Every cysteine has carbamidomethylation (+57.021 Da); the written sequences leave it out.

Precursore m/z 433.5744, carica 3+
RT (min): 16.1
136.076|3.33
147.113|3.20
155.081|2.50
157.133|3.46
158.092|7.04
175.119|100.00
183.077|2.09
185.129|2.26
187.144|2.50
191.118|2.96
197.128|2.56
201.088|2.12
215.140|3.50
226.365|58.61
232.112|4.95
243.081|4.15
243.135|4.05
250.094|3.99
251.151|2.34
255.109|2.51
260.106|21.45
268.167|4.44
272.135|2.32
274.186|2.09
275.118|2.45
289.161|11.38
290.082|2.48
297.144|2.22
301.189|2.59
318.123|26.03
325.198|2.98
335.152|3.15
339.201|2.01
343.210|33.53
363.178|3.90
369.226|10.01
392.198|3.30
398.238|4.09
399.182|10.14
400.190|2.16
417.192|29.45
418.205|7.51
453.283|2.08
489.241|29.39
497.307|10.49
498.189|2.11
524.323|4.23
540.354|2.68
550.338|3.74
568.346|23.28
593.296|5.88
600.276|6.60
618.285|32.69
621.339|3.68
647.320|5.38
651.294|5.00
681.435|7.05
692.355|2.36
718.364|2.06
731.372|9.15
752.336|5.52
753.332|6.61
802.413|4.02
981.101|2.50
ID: KTAPVALEAENR, probability 0.99
Modified residues: none; Elemental formula: C55H95N17O19; Error: +1.8 ppm; Intensity explained: 50%; Bond coverage: 9 of 11; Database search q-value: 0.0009; Protein: Synaptotagmin-like protein 2 (SYTL2, Q9HCH5); Residues: 758-769; Taxon: Homo sapiens; Order not shown by the fragments: K1-A3
Interpreted peaks:
157.133 → internal AL-CO
158.092 → y1-NH3
175.119 → y1
183.077 → internal EA-H2O
185.129 → internal AL
197.128 → internal PV
201.088 → internal EA
215.140 → internal LE-CO
243.135 → internal LE
268.167 → internal APV
272.135 → y2-NH3
289.161 → y2
301.189 → b3
339.201 → internal APVA
398.238 → b4
400.190 → y3-H2O
418.205 → y3
489.241 → y4
497.307 → b5
540.354 → a6
550.338 → b6-H2O
568.346 → b6
600.276 → y5-H2O
618.285 → y5
681.435 → b7
731.372 → y6
802.413 → y7

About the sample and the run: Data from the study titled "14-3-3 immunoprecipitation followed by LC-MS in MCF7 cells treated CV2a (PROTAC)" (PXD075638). The sample was sourced from Homo sapiens. Recorded for this sample: strain: MCF7; material: cells; extract: pan-14-3-3 immunoprecipitation. Proteins were cut into peptides with trypsin. Note that the data were acquired on Orbitrap Exploris 480 with HCD fragmentation.